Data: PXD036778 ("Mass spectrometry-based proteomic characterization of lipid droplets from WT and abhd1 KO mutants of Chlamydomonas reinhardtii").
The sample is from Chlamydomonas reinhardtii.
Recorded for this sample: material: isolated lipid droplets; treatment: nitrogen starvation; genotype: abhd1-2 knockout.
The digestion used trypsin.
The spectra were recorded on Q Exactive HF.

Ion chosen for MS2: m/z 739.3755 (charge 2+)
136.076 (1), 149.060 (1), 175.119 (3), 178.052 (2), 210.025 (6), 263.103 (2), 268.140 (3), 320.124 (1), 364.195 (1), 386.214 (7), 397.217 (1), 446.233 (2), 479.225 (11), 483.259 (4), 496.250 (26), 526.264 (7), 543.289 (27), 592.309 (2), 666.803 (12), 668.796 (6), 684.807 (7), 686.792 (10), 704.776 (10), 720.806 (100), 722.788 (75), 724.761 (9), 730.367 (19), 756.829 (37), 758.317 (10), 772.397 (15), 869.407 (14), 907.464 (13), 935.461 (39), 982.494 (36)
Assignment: (-17.03)-QRLDLYYPPSSR
Match confidence: secure
Also possible: none
Formula: C67H100N18O20 | Calculated monoisotopic mass: 1476.7361 Da | Mass error: +0.2 ppm | Bonds covered: 7 of 11 | Neutral mass: 1476.736 Da | Order not fixed by the main ion series: Q1-R2, L3-D4, P9-S11
Assignments: y1 +R 175.12, y4 +PSS 446.23, y5 +P 543.29, y7 +YY 869.41, y8 +L 982.49, b2 +(-17.03)-QR 268.14, b4 +LD 496.25, b6 +LY 772.40, b7 +Y 935.46, y5-NH3 526.26, b3-NH3 364.20, b4-NH3 479.23, b5-NH3 592.31, a7 907.46, precursor-H2O 2+ 730.37, Y immonium 136.08